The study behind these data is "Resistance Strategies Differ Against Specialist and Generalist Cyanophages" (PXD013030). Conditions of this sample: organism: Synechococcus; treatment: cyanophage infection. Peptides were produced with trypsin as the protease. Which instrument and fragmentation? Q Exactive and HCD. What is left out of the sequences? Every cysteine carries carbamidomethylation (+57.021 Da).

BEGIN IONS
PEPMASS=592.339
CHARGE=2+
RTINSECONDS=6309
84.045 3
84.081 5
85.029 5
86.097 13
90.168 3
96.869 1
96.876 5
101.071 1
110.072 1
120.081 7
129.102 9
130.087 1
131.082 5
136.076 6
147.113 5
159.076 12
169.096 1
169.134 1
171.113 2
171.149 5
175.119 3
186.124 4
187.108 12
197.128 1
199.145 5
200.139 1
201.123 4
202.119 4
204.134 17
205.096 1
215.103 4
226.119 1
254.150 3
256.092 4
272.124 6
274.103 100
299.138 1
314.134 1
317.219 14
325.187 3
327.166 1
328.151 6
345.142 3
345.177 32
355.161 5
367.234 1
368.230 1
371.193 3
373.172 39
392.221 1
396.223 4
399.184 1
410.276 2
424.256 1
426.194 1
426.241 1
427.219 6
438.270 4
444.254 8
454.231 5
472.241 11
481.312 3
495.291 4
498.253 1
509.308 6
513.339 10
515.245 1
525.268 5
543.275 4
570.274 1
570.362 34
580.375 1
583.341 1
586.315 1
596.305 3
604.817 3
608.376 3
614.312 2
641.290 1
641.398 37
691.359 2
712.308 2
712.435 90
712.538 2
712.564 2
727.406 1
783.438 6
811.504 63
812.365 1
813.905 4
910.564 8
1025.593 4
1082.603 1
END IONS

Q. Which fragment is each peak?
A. imm K-NH3 = 84.08, imm L/I = 86.10, y1-H2O = 129.10, y1-NH3 = 130.09, a2 = 131.08, y1 = 147.11, b2 = 159.08, internal-PV-CO = 169.13, internal-VA = 171.11, internal-VV-CO = 171.15, y2-H2O = 186.12, y2-NH3 = 187.11, internal-PV = 197.13, internal-VV = 199.15, y2 = 204.13, internal-DV = 215.10, internal-AGP = 226.12, internal-GPV = 254.15, b3-H2O = 256.09, internal-GDV = 272.12, b3 = 274.10, y3 = 317.22, internal-AGPV = 325.19, a4 = 345.18, b4-H2O = 355.16, internal-GPVL = 367.23, internal-GDVV = 371.19, b4 = 373.17, b5-H2O = 454.23, b5 = 472.24, y5 = 513.34, b6-H2O = 525.27, b6 = 543.28, y6 = 570.36, b7-H2O = 596.31, b7 = 614.31, y7 = 641.40, y8 = 712.44, y9 = 811.50, y10 = 910.56, y11 = 1025.59

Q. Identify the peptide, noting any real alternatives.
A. TGDVVAAGPVLGK, probability 0.99

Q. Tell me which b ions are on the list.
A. b2, b3, b4, b5, b6 and b7.

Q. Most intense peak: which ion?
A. At m/z 274.103: b3, corresponding to the first 3 residues (TGD), charge 1+.